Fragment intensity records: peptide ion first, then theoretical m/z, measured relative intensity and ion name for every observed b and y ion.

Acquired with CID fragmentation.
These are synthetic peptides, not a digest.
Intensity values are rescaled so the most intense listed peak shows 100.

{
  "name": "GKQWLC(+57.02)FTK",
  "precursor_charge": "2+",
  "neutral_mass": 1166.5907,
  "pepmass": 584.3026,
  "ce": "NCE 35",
  "peakList": [[186.124,17.64,"b2"],[248.160,4.55,"y2"],[278.133,0.32,"y4 2+"],[307.176,0.25,"b5 2+"],[314.182,14.00,"b3"],[334.675,0.56,"y5 2+"],[387.192,0.50,"b6 2+"],[395.229,12.38,"y3"],[427.715,1.01,"y6 2+"],[460.726,0.74,"b7 2+"],[491.744,5.73,"y7 2+"],[500.262,9.94,"b4"],[511.250,2.69,"b8 2+"],[555.260,51.56,"y4"],[613.346,15.21,"b5"],[668.344,39.26,"y5"],[773.376,8.49,"b6"],[854.423,100.00,"y6"],[920.445,7.37,"b7"],[982.482,86.18,"y7"],[1021.492,14.10,"b8"],[1110.576,0.03,"y8"]]
}

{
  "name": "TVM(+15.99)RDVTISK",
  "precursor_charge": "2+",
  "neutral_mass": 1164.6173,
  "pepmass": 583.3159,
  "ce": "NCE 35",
  "peakList": [[201.123,6.35,"b2"],[234.145,70.31,"y2"],[310.147,0.49,"b5 2+"],[347.229,21.14,"y3"],[348.159,2.62,"b3"],[359.681,0.63,"b6 2+"],[409.740,3.82,"y7 2+"],[410.205,3.82,"b7 2+"],[448.277,22.84,"y4"],[466.747,2.78,"b8 2+"],[483.258,22.07,"y8 2+"],[504.260,6.82,"b4"],[510.263,9.78,"b9 2+"],[532.792,5.00,"y9 2+"],[547.345,69.14,"y5"],[619.287,63.92,"b5"],[662.372,5.51,"y6"],[718.355,24.62,"b6"],[818.473,3.48,"y7"],[819.403,36.21,"b7"],[932.487,100.00,"b8"],[965.508,8.01,"y8"],[1019.519,46.90,"b9"],[1064.577,0.10,"y9"]]
}

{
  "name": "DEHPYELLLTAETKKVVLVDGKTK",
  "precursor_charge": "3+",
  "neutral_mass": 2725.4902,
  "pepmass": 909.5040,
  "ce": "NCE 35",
  "peakList": [[324.190,0.08,"y6 2+"],[376.255,0.53,"y3"],[382.136,8.87,"b3"],[386.151,0.31,"b6 2+"],[430.266,0.14,"y8 2+"],[433.277,6.24,"y4"],[479.188,0.17,"b4"],[499.235,0.77,"b8 2+"],[543.848,0.62,"y10 2+"],[548.304,3.67,"y5"],[606.301,1.08,"b10 2+"],[641.819,0.49,"b11 2+"],[642.252,0.85,"b5"],[647.372,2.81,"y6"],[658.419,1.04,"y12 2+"],[706.341,0.67,"b12 2+"],[722.940,0.89,"y13 2+"],[756.864,1.14,"b13 2+"],[758.459,1.42,"y14 2+"],[760.456,4.41,"y7"],[771.294,2.68,"b6"],[808.983,5.14,"y15 2+"],[820.912,1.63,"b14 2+"],[859.525,9.97,"y8"],[865.525,12.02,"y16 2+"],[884.378,5.33,"b7"],[884.959,5.33,"b15 2+"],[922.067,2.82,"y17 2+"],[934.494,2.63,"b16 2+"],[958.593,8.39,"y9"],[978.609,5.39,"y18 2+"],[984.028,2.42,"b17 2+"],[997.463,3.18,"b8"],[1040.570,4.80,"b18 2+"],[1043.130,3.82,"y19 2+"],[1086.688,5.39,"y10"],[1090.104,8.53,"b19 2+"],[1110.547,4.33,"b9"],[1124.662,7.67,"y20 2+"],[1147.618,12.02,"b20 2+"],[1173.188,100.00,"y21 2+"],[1176.128,1.02,"b21 2+"],[1211.594,1.94,"b10"],[1214.783,1.21,"y11"],[1240.176,4.14,"b22 2+"],[1241.718,2.68,"y22 2+"],[1282.631,0.54,"b11"],[1290.700,1.24,"b23 2+"],[1306.239,0.10,"y23 2+"],[1315.831,1.06,"y12"],[1411.674,1.79,"b12"],[1444.873,0.55,"y13"],[1512.722,0.67,"b13"],[1515.911,0.88,"y14"],[1616.958,0.99,"y15"],[1640.817,0.53,"b14"],[1730.042,0.22,"y16"],[1843.126,0.08,"y17"],[1867.980,0.08,"b16"],[1967.048,0.07,"b17"]]
}

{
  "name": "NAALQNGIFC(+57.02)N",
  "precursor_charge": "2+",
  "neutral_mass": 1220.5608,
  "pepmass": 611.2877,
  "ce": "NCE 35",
  "peakList": [[186.087,3.64,"b2"],[257.124,16.63,"b3"],[293.091,25.51,"y2"],[370.208,27.42,"b4"],[440.160,97.31,"y3"],[498.267,37.23,"b5"],[553.244,14.78,"y4"],[669.331,4.90,"b7"],[724.308,94.48,"y6"],[782.416,100.00,"b8"],[852.367,37.79,"y7"],[929.484,51.42,"b9"],[965.451,14.71,"y8"],[1036.488,1.51,"y9"],[1089.515,24.88,"b10"],[1107.525,1.70,"y10"]]
}

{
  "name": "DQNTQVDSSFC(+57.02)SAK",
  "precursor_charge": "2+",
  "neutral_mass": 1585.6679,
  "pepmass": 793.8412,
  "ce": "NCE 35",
  "peakList": [[244.093,11.75,"b2"],[305.182,15.88,"y3"],[358.136,10.81,"b3"],[451.190,0.42,"y8 2+"],[459.183,35.28,"b4"],[465.213,42.31,"y4"],[564.753,4.11,"y10 2+"],[587.242,33.20,"b5"],[612.281,46.51,"y5"],[615.277,2.12,"y11 2+"],[672.298,53.71,"y12 2+"],[686.310,69.14,"b6"],[699.313,55.08,"y6"],[736.328,31.27,"y13 2+"],[786.345,79.93,"y7"],[801.337,1.39,"b7"],[888.369,10.61,"b8"],[901.372,100.00,"y8"],[975.401,8.07,"b9"],[1000.440,79.05,"y9"],[1122.470,9.75,"b10"],[1128.499,59.08,"y10"],[1229.547,29.79,"y11"],[1282.500,12.31,"b11"],[1343.590,29.00,"y12"],[1369.532,7.80,"b12"],[1440.570,13.70,"b13"]]
}

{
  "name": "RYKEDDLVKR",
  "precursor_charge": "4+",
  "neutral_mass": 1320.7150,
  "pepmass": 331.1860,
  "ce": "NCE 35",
  "peakList": [[88.063,0.04,"y1 2+"],[101.743,0.47,"y2 3+"],[134.766,0.33,"y3 3+"],[150.094,0.02,"b3 3+"],[152.111,1.03,"y2 2+"],[175.119,15.92,"y1"],[193.108,0.27,"b4 3+"],[201.645,8.04,"y3 2+"],[224.637,0.99,"b3 2+"],[249.145,0.99,"y6 3+"],[258.187,100.00,"y4 2+"],[289.158,10.11,"b4 2+"],[292.159,11.63,"y7 3+"],[303.214,57.42,"y2"],[315.700,18.97,"y5 2+"],[320.172,39.31,"b2"],[346.672,12.73,"b5 2+"],[373.214,23.11,"y6 2+"],[383.208,1.31,"b9 3+"],[389.212,5.96,"y9 3+"],[402.282,19.29,"y3"],[404.185,68.99,"b6 2+"],[437.735,37.94,"y7 2+"],[448.267,14.38,"b3"],[460.727,12.19,"b7 2+"],[501.783,1.79,"y8 2+"],[510.261,0.85,"b8 2+"],[515.366,2.49,"y4"],[574.309,0.07,"b9 2+"],[577.309,1.99,"b4"],[583.314,1.31,"y9 2+"],[630.393,1.27,"y5"],[692.336,0.84,"b5"],[807.363,0.06,"b6"]]
}

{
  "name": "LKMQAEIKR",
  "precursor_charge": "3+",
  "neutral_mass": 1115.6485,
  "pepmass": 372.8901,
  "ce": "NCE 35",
  "peakList": [[121.597,0.05,"b2 2+"],[152.111,0.10,"y2 2+"],[175.119,4.27,"y1"],[187.117,0.27,"b3 2+"],[208.653,15.08,"y3 2+"],[242.186,8.80,"b2"],[251.146,1.42,"b4 2+"],[273.174,0.71,"y4 2+"],[286.665,0.65,"b5 2+"],[303.214,5.64,"y2"],[308.692,2.68,"y5 2+"],[372.722,0.09,"y6 2+"],[407.728,0.41,"b7 2+"],[416.298,6.04,"y3"],[438.242,100.00,"y7 2+"],[471.776,0.41,"b8 2+"],[501.285,2.58,"b4"],[502.289,43.75,"y8 2+"],[545.341,3.24,"y4"],[572.323,0.74,"b5"],[616.378,10.19,"y5"],[701.365,3.51,"b6"],[744.436,1.41,"y6"],[814.449,0.21,"b7"],[875.477,0.53,"y7"]]
}

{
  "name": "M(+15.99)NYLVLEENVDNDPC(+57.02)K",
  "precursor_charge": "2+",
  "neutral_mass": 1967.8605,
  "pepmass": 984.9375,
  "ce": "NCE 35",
  "peakList": [[307.143,1.21,"y2"],[404.196,32.93,"y3"],[425.149,22.77,"b3"],[481.206,0.32,"y8 2+"],[519.223,10.81,"y4"],[538.233,17.92,"b4"],[610.248,1.25,"y10 2+"],[633.266,13.78,"y5"],[637.301,25.54,"b5"],[666.790,0.89,"y11 2+"],[716.325,1.29,"y12 2+"],[748.293,39.23,"y6"],[750.385,15.19,"b6"],[772.867,1.31,"y13 2+"],[847.361,14.39,"y7"],[854.398,4.36,"y14 2+"],[879.428,16.80,"b7"],[911.420,2.08,"y15 2+"],[961.404,34.91,"y8"],[1008.471,7.43,"b8"],[1090.447,39.84,"y9"],[1122.514,6.75,"b9"],[1219.490,57.67,"y10"],[1221.582,29.20,"b10"],[1332.574,100.00,"y11"],[1336.609,8.58,"b11"],[1431.642,31.71,"y12"],[1450.652,9.35,"b12"],[1544.726,16.00,"y13"],[1565.679,20.79,"b13"],[1662.732,0.37,"b14"],[1707.789,4.40,"y14"],[1821.832,0.31,"y15"],[1822.762,1.61,"b15"]]
}

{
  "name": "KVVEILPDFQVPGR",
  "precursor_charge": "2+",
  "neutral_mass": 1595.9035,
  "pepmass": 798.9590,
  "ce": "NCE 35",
  "peakList": [[228.171,0.38,"b2"],[232.140,0.05,"y2"],[327.239,1.76,"b3"],[329.193,8.99,"y3"],[390.255,0.53,"b7 2+"],[409.711,0.61,"y7 2+"],[428.262,2.86,"y4"],[456.282,2.78,"b4"],[458.238,1.16,"y8 2+"],[514.780,0.92,"y9 2+"],[521.303,0.56,"b9 2+"],[556.320,3.19,"y5"],[569.366,12.63,"b5"],[571.322,0.80,"y10 2+"],[585.332,0.47,"b10 2+"],[634.866,1.40,"b11 2+"],[635.843,0.72,"y11 2+"],[682.450,40.97,"b6"],[683.392,12.54,"b12 2+"],[685.377,1.29,"y12 2+"],[703.389,17.90,"y6"],[734.912,0.70,"y13 2+"],[779.503,1.87,"b7"],[818.416,2.50,"y7"],[894.529,8.39,"b8"],[915.468,100.00,"y8"],[1028.552,35.74,"y9"],[1041.598,1.86,"b9"],[1141.636,12.59,"y10"],[1169.656,2.23,"b10"],[1268.725,9.84,"b11"],[1270.679,8.05,"y11"],[1365.778,0.26,"b12"],[1369.747,9.00,"y12"],[1422.799,0.94,"b13"],[1468.816,2.33,"y13"]]
}

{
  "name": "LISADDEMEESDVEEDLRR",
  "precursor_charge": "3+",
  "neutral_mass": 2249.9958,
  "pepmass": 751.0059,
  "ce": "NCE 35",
  "peakList": [[222.656,0.78,"y3 2+"],[227.175,15.78,"b2"],[280.169,0.41,"y4 2+"],[314.207,6.02,"b3"],[331.220,0.50,"y2"],[344.690,0.76,"y5 2+"],[385.245,1.98,"b4"],[409.212,2.18,"y6 2+"],[444.304,1.80,"y3"],[458.746,4.89,"y7 2+"],[500.271,4.45,"b5"],[516.259,1.51,"y8 2+"],[559.331,3.82,"y4"],[559.775,3.82,"y9 2+"],[615.298,6.83,"b6"],[624.297,7.35,"y10 2+"],[688.374,10.91,"y5"],[688.818,10.91,"y11 2+"],[744.341,5.76,"b7"],[754.338,4.34,"y12 2+"],[817.416,1.70,"y6"],[818.860,21.03,"y13 2+"],[875.382,3.88,"b8"],[876.373,37.33,"y14 2+"],[916.485,3.73,"y7"],[933.887,100.00,"y15 2+"],[1004.424,29.96,"b9"],[1031.512,0.91,"y8"],[1038.949,2.14,"b18 2+"],[1069.463,19.17,"y18 2+"],[1118.544,1.09,"y9"],[1133.467,0.59,"b10"],[1220.499,0.19,"b11"],[1247.586,0.44,"y10"],[1335.526,0.69,"b12"],[1507.669,0.21,"y12"],[1563.637,0.33,"b14"],[1692.679,0.31,"b15"],[1807.706,0.62,"b16"]]
}

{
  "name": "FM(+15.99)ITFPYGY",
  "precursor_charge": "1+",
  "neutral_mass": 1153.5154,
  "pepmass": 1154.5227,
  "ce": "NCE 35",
  "peakList": [[402.166,2.84,"y3"],[408.195,5.54,"b3"],[499.219,100.00,"y4"],[509.243,4.61,"b4"],[646.287,35.47,"y5"],[656.311,49.78,"b5"],[747.335,15.17,"y6"],[753.364,2.06,"b6"],[860.419,11.33,"y7"],[916.427,22.75,"b7"],[973.449,25.34,"b8"],[1007.454,0.54,"y8"]]
}

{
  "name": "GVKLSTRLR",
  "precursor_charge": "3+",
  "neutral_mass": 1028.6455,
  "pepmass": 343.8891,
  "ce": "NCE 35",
  "peakList": [[144.605,0.10,"y2 2+"],[157.097,15.26,"b2"],[199.642,0.30,"b4 2+"],[222.656,0.11,"y3 2+"],[285.192,1.03,"b3"],[288.203,4.08,"y2"],[398.276,5.13,"b4"],[437.285,100.00,"y7 2+"],[444.304,0.60,"y3"],[485.308,0.77,"b5"],[486.819,2.09,"y8 2+"],[545.352,1.01,"y4"],[586.356,0.98,"b6"],[632.384,2.98,"y5"],[742.457,0.08,"b7"],[745.468,0.46,"y6"],[855.541,0.01,"b8"],[873.563,0.01,"y7"]]
}

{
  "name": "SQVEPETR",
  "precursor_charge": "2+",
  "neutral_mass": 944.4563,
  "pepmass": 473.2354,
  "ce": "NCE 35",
  "peakList": [[175.119,59.77,"y1"],[216.098,35.55,"b2"],[251.635,0.53,"y4 2+"],[276.167,4.77,"y2"],[315.166,16.72,"b3"],[316.156,2.95,"y5 2+"],[405.209,0.91,"y3"],[429.719,6.38,"y7 2+"],[444.209,33.64,"b4"],[502.262,34.79,"y4"],[541.262,0.96,"b5"],[631.305,38.26,"y5"],[670.304,4.59,"b6"],[730.373,66.50,"y6"],[771.352,100.00,"b7"],[858.432,0.20,"y7"]]
}

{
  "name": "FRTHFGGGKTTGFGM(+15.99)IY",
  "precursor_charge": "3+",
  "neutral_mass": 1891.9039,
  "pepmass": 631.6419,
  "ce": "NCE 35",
  "peakList": [[182.081,1.29,"y1"],[271.645,0.14,"b4 2+"],[295.165,5.03,"y2"],[304.177,0.33,"b2"],[345.180,1.51,"b5 2+"],[373.690,1.76,"b6 2+"],[402.201,0.59,"b7 2+"],[405.224,0.07,"b3"],[430.712,0.57,"b8 2+"],[442.201,0.73,"y3"],[494.759,2.63,"b9 2+"],[499.222,1.59,"y4"],[517.255,0.28,"y9 2+"],[542.283,6.87,"b4"],[545.283,1.72,"b10 2+"],[574.276,0.74,"y11 2+"],[595.807,3.40,"b11 2+"],[602.787,0.51,"y12 2+"],[624.318,0.87,"b12 2+"],[646.291,0.78,"y5"],[676.321,2.37,"y13 2+"],[689.352,1.43,"b5"],[697.852,6.68,"b13 2+"],[703.312,0.92,"y6"],[726.363,5.41,"b14 2+"],[744.851,0.44,"y14 2+"],[746.373,0.43,"b6"],[799.880,100.00,"b15 2+"],[803.395,0.78,"b7"],[804.360,1.22,"y7"],[856.422,49.29,"b16 2+"],[860.416,0.48,"b8"],[873.425,0.05,"y16 2+"],[905.407,0.56,"y8"],[988.511,0.25,"b9"],[1033.502,0.39,"y9"],[1089.559,0.05,"b10"],[1090.524,0.12,"y10"],[1147.545,0.62,"y11"],[1190.607,0.04,"b11"],[1204.567,1.10,"y12"],[1247.628,0.04,"b12"],[1351.635,0.03,"y13"],[1451.718,0.13,"b14"]]
}